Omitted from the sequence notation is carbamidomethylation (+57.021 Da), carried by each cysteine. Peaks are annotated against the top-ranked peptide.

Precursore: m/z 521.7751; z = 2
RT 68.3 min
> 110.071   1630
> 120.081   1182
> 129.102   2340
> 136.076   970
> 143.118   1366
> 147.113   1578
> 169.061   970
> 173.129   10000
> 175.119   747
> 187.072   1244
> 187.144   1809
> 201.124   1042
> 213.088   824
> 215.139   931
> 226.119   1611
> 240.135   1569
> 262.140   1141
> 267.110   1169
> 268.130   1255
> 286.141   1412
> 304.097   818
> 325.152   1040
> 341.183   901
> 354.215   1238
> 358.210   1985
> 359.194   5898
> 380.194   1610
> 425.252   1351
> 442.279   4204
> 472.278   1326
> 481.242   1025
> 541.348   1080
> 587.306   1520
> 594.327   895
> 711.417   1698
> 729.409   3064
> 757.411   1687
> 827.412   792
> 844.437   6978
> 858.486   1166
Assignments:
129.102 → y_1-H2O
147.113 → y_1
169.061 → b_2-H2O
187.072 → b_2
262.140 → y_2
268.130 → b_3-H2O
286.141 → b_3
325.152 → b_4-H2O
341.183 → y_3-H2O
359.194 → y_3
472.278 → y_4
587.306 → y_5
757.411 → y_7
Candidate sequences:
1) EGVGIDLPDK [99%]
Mods: none | Precursor error: +1.3 ppm | Intensity explained: 30% | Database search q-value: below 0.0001 | Protein match: DNA polymerase III PolC-type (polC, D5RFY0) | Protein positions: 940-949 | Taxon: Fusobacterium nucleatum | Precursor neutral mass: 1041.536 Da | Stretches of unproven order: E1-G2, G4-I5

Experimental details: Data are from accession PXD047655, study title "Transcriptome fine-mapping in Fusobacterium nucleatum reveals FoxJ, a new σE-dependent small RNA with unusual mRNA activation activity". Source organism: Fusobacterium nucleatum subsp. nucleatum ATCC 23726. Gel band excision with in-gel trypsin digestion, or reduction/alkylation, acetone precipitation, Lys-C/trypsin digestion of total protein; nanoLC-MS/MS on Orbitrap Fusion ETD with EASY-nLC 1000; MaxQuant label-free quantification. Conditions of this sample: strain: ATCC 23726; material: cells; genome: NZ_CP028109.1. Proteins were subjected to digestion with trypsin. Run on Orbitrap Fusion, fragmented with HCD.